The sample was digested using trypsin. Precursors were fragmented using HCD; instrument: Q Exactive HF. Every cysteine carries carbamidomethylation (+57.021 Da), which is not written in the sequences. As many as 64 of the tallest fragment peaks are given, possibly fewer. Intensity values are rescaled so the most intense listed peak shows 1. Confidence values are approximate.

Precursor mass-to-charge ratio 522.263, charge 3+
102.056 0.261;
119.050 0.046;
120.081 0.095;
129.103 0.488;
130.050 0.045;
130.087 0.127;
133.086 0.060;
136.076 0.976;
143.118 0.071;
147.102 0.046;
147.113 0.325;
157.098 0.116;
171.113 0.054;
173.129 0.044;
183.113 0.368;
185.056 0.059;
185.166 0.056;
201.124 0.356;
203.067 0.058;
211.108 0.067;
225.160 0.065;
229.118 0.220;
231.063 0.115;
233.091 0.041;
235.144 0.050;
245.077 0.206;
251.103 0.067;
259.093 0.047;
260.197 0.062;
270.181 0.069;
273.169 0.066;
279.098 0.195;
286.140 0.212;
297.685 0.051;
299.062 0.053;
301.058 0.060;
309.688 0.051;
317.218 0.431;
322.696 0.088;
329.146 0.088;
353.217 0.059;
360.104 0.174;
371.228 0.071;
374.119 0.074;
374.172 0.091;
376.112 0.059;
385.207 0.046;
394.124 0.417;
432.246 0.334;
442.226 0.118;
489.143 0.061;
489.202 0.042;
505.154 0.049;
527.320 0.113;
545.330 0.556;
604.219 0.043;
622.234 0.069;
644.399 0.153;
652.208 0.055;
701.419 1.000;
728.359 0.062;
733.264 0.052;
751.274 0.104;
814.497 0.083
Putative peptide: EVYDDEIGVIDGIK
Conf.: very high, 99%
Mods: none | Formula: C69H109N15O26 | Theoretical neutral mass: 1563.7668 Da | Bonds covered: 10 of 13 | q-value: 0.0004 | Observed mass: 1563.767 Da
What each peak is:
ion	m/z
a1	102.056
y1-H2O	129.103
y1-NH3	130.087
Imm-Y	136.076
IG-CO internal	143.118
y1	147.113
GV internal	157.098
IG internal	171.113
a2	201.124
DD-CO internal	203.067
b2-H2O	211.108
b2	229.118
DD internal	231.063
DE internal	245.077
YD-CO internal	251.103
y2	260.197
IGV internal	270.181
y5 2+	273.169
YD internal	279.098
IDG internal	286.140
y3	317.218
DDE internal	360.104
b3-H2O	374.172
GVID internal	385.207
YDD internal	394.124
y4	432.246
b4-H2O	489.202
y5-H2O	527.320
y5	545.330
b5-H2O	604.219
b5	622.234
y6	644.399
y7	701.419
b6-H2O	733.264
b6	751.274
y8	814.497